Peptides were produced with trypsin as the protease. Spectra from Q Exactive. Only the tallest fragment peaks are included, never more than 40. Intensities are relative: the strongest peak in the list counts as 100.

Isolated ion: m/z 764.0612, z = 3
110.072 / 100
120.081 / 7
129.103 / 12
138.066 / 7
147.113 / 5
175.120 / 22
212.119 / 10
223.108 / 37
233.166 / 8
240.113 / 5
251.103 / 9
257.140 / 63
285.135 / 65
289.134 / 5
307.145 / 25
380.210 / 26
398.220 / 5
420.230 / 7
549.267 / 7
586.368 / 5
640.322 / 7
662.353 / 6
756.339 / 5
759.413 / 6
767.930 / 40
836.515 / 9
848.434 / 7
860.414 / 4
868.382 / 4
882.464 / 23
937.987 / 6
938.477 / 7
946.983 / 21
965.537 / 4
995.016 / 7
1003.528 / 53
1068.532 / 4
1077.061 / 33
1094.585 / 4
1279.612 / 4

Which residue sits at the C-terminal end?
Arginine, i.e. R.

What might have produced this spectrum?
HFIEGGDLGNREEHINALIR (very high)

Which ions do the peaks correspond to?
175.120 -> y1, 586.368 -> y5, 836.515 -> y7, 1094.585 -> y9, 767.930 -> y13++, 882.464 -> y16++, 946.983 -> y17++, 1003.528 -> y18++, 1077.061 -> y19++, 285.135 -> b2, 398.220 -> b3, 756.339 -> b7, 759.413 -> y13-NH3++, 937.987 -> y17-H2O++, 938.477 -> y17-NH3++, 995.016 -> y18-NH3++, 380.210 -> b3-H2O, 257.140 -> a2, 110.072 -> immonium H, 120.081 -> immonium F